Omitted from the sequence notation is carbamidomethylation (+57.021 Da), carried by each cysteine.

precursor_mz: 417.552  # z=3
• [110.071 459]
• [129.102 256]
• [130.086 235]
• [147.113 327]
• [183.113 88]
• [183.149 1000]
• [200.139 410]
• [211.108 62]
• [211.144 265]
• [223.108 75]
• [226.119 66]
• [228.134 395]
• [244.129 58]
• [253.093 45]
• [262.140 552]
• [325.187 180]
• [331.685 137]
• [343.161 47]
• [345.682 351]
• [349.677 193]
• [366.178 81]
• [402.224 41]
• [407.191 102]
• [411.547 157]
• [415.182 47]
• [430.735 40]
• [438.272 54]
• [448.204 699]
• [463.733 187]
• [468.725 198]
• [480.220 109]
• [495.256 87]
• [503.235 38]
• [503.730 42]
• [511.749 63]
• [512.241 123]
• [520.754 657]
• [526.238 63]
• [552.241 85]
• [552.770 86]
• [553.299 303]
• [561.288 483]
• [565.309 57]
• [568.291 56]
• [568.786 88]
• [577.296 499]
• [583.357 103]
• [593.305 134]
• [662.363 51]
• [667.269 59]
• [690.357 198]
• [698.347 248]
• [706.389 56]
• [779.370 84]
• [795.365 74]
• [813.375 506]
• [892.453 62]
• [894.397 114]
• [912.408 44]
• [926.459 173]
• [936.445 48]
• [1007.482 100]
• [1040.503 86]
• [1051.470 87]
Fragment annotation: {"147.113": "y(1)", "262.140": "y(2)", "448.204": "y(4)", "561.288": "y(5)", "698.347": "y(6)", "349.677": "y(6)++", "813.375": "y(7)", "407.191": "y(7)++", "926.459": "y(8)", "463.733": "y(8)++", "1040.503": "y(9)", "520.754": "y(9)++", "577.296": "y(10)++", "211.144": "b(2)", "325.187": "b(3)", "438.272": "b(4)", "553.299": "b(5)", "690.357": "b(6)", "345.682": "b(6)++", "402.224": "b(7)++", "430.735": "b(8)++", "495.256": "b(9)++", "552.770": "b(10)++", "129.102": "y(1)-H2O", "130.086": "y(1)-NH3", "244.129": "y(2)-H2O", "795.365": "y(7)-H2O", "511.749": "y(9)-H2O++", "512.241": "y(9)-NH3++", "568.291": "y(10)-H2O++", "568.786": "y(10)-NH3++", "183.149": "a(2)", "662.363": "a(6)", "411.547": "p-H2O+++", "200.139": "internal LN-CO", "228.134": "internal LN", "253.093": "internal DH", "343.161": "internal NID", "366.178": "internal IDH", "415.182": "internal LGED", "480.220": "internal NIDH", "110.071": "imm H"}
Match: PLNIDHLGEDK
ID confidence: confident, 99%
Chemical formula: C54H87N15O19; Bonds covered: 10 of 10; Protein: Troponin T, fast skeletal muscle (TNNT3, P45378); Location: 196-206; Protein's organism: Homo sapiens; Observed mass: 1249.634 Da

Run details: Sample organism: Homo sapiens. Conditions of this sample: clinical group: histologically normal; time: adult; material: esophagus; extract: basic reversed-phase peptide fractionation; method: basic reversed-phase fractionation, LTQ Orbitrap Velos; fraction: 09. Protease used: trypsin. Method used for fragmentation: HCD.